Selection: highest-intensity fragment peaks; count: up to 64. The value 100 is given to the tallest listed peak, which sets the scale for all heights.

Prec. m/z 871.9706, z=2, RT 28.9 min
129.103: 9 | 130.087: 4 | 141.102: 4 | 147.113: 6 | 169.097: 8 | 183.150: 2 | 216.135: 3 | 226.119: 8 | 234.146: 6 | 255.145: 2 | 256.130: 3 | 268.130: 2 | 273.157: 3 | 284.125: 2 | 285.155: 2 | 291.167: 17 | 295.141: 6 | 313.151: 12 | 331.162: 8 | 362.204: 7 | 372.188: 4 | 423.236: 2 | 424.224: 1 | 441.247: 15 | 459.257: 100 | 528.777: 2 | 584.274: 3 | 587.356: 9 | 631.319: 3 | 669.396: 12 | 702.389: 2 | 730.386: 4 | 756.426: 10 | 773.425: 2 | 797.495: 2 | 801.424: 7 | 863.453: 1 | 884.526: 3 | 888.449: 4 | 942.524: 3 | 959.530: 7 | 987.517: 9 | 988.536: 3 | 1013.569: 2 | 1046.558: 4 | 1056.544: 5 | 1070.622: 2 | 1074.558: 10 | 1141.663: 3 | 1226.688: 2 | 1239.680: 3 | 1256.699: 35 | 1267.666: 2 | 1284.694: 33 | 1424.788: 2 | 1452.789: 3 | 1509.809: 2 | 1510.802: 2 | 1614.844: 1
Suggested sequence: RSVSSNVASVSPIPAGSK
Estimated probability: 0.99
Alternative assignments: none
Precursor error: -3.2 ppm
Backbone bonds with an ion: 12 of 17
Observed mass: 1741.927 Da
Stretches of unproven order: R1-S5, P12-I13
Peaks accounted for: y(1) 147.113, y(2) 234.146, y(3) 291.167, y(4) 362.204, y(5) 459.257, y(7) 669.396, y(8) 756.426, y(10) 942.524, y(11) 1013.569, y(13) 1226.688, b(6) 631.319, b(7) 730.386, b(8) 801.424, b(9) 888.449, b(10) 987.517, b(11) 1074.558, b(13) 1284.694, b(15) 1452.789, b(16) 1509.809, y(1)-H2O 129.103, y(1)-NH3 130.087, y(2)-H2O 216.135, y(3)-H2O 273.157, y(5)-H2O 441.247, b(11)-H2O 1056.544, b(11)-H2O 2+ 528.777, b(13)-NH3 1267.666, a(7) 702.389, a(8) 773.425, a(10) 959.530, a(11) 1046.558, a(13) 1256.699, a(15) 1424.788, internal PA-CO 141.102, internal PA 169.097, internal PAG 226.119, internal NVA 285.155, internal PAGS 313.151, internal SNVA 372.188, b(16) M+1 1510.802

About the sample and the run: Organism: Homo sapiens. Fragmentation was done with HCD.